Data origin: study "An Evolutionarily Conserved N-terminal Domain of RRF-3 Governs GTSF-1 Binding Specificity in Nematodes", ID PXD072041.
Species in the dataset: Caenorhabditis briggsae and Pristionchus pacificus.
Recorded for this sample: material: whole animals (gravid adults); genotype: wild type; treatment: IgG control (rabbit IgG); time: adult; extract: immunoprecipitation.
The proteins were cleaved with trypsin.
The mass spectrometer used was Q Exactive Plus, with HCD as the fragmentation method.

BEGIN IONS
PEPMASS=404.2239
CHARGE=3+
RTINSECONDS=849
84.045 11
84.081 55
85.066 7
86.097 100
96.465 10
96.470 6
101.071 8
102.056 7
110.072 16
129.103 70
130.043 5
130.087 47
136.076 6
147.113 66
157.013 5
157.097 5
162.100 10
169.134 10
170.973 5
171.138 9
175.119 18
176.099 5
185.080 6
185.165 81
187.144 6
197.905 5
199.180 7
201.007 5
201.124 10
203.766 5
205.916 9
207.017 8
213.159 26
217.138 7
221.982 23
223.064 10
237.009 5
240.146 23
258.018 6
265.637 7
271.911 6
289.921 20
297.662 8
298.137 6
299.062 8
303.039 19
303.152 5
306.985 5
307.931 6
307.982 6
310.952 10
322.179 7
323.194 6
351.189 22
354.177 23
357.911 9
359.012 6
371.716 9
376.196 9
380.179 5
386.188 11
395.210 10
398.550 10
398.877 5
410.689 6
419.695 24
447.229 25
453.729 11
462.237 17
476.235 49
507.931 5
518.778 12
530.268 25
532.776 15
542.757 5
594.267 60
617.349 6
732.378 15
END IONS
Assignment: RGHKDEDLIK
Certainty: 99%
PTMs: none; Calculated monoisotopic mass: 1209.6466 Da; Mass error: +2.7 ppm; Intensity explained: 47%; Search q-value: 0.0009; Taxon: Pristionchus pacificus; Measured neutral mass: 1209.650 Da; Order not fixed by the main ion series: R1-H3, E6-D7
Ions assigned:
m/z 84.045: imm E-H2O
m/z 84.081: imm K-NH3
m/z 86.097: imm L/I
m/z 102.056: imm E
m/z 110.072: imm H
m/z 129.103: y1-H2O
m/z 130.087: y1-NH3
m/z 147.113: y1
m/z 176.099: b3++
m/z 187.144: y3++
m/z 240.146: b4++
m/z 297.662: b5++
m/z 323.194: a3
m/z 351.189: b3
m/z 398.550: precursor-NH3+++
m/z 410.689: b7-H2O++
m/z 419.695: b7++
m/z 476.235: b8++
m/z 518.778: y9-H2O++
m/z 532.776: b9++
m/z 617.349: y5
m/z 732.378: y6